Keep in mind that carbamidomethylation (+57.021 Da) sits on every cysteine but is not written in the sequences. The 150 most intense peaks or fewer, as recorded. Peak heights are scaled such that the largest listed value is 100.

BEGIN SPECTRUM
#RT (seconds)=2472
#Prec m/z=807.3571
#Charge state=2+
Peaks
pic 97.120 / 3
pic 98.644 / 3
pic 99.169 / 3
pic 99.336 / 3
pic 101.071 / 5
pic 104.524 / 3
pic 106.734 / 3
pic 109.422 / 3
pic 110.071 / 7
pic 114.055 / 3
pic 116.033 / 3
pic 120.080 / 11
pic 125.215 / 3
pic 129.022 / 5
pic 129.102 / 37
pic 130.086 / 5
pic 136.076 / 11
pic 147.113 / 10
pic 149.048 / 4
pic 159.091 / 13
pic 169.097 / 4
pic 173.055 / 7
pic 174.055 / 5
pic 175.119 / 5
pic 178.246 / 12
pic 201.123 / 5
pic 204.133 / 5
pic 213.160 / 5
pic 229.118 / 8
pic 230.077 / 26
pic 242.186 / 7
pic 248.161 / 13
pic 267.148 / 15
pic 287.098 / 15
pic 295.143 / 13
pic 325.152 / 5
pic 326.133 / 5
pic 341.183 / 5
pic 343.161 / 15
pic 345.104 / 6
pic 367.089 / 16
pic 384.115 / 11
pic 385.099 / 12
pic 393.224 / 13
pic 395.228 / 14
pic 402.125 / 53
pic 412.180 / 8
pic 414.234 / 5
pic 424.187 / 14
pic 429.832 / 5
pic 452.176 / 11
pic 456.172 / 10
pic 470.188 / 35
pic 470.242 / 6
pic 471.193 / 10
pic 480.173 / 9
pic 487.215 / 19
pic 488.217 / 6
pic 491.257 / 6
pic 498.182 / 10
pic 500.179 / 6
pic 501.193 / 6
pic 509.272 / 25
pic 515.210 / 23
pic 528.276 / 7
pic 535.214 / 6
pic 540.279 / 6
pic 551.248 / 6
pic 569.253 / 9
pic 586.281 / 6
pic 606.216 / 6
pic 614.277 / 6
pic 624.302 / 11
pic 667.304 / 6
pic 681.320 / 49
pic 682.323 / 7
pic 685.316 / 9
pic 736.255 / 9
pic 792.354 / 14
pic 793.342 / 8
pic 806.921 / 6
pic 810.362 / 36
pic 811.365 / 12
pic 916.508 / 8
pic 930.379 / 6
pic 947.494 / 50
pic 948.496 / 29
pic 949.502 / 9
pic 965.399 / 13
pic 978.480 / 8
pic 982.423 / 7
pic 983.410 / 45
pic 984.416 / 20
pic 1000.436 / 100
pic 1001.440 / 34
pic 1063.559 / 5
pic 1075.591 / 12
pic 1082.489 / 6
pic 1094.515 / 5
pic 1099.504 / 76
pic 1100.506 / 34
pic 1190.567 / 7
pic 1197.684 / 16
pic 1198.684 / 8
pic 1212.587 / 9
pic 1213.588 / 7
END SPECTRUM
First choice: GDNDLVW(kyn)EGDNFTK - 90%
Calculated monoisotopic mass: 1612.7005 Da | Precursor error: -0.5 ppm | Matched intensity: 61% | Bond coverage: 12 of 13 | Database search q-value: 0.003 | Measured neutral mass: 1612.700 Da | Order taken from the database: G1-D2
Peak labels:
mz,ion
120.08,imm F
129.10,y(1)-H2O
130.09,y(1)-NH3
147.11,y(1)
159.09,imm W
173.06,b(2)
201.12,int DL-CO
213.16,int LV
229.12,int DL
230.08,int DN
248.16,y(2)
287.10,b(3)
343.16,int NDL
345.10,int DND
384.12,b(4)-H2O
385.10,b(4)-NH3
395.23,y(3)
402.13,b(4)
487.22,a(5)
488.22,a(5) iso1
491.26,y(4)-H2O
498.18,b(5)-NH3
509.27,y(4)
515.21,b(5)
586.28,a(6)
614.28,b(6)
624.30,y(5)
681.32,y(6)
682.32,y(6) iso1
792.35,y(7)-H2O
793.34,y(7)-NH3
810.36,y(7)
811.37,y(7) iso1
982.42,y(8)-H2O
983.41,y(8)-NH3
984.42,y(8)-NH3 iso1
1000.44,y(8)
1001.44,y(8) iso1
1099.50,y(9)
1100.51,y(9) iso1
1212.59,y(10)
1213.59,y(10) iso1

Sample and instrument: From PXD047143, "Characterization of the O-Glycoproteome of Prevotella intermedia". The sample was obtained from Prevotella intermedia ATCC 25611 = DSM 20706. Recorded for this sample: strain: ATCC 25611. Protease used: trypsin. The mass spectrometer used for acquisition was Orbitrap Fusion Lumos.